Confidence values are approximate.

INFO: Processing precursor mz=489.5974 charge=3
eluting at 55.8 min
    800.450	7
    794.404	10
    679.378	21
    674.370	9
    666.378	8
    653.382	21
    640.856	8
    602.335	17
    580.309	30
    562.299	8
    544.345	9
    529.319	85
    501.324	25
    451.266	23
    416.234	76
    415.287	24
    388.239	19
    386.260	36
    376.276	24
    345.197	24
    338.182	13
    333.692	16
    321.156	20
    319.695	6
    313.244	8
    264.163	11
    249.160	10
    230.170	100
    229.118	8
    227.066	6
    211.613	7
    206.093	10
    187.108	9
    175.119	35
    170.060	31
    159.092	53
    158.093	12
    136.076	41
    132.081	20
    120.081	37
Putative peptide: WK(tmt)EDVELYR
Match confidence: 99%
Elemental formula: C65[13C]4H104N15[15N]O19; Theoretical neutral mass: 1465.7768 Da; Explained intensity: 44%; Backbone bonds with an ion: 8 of 8; Protein match: Apolipoprotein A-I (Apoa1, Q00623); Protein positions: 131-139; Species: Mus musculus; Measured neutral mass: 1465.770 Da; Residues the ladder does not order: none
Ion assignments:
mz,ion
136.076,immonium Y
158.093,y1-NH3
159.092,immonium W
175.119,y1
230.170,intact tag
264.163,b2-NH3²⁺
321.156,y2-NH3
338.182,y2
451.266,y3
544.345,b2
562.299,y4-H2O
580.309,y4
602.335,internal K(tmt)ED
640.856,y8²⁺
679.378,y5
794.404,y6

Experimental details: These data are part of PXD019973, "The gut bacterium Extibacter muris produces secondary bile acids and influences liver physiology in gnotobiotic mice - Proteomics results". The sample was obtained from Mus musculus. The digest was prepared with trypsin. Instrument used: Q Exactive HF.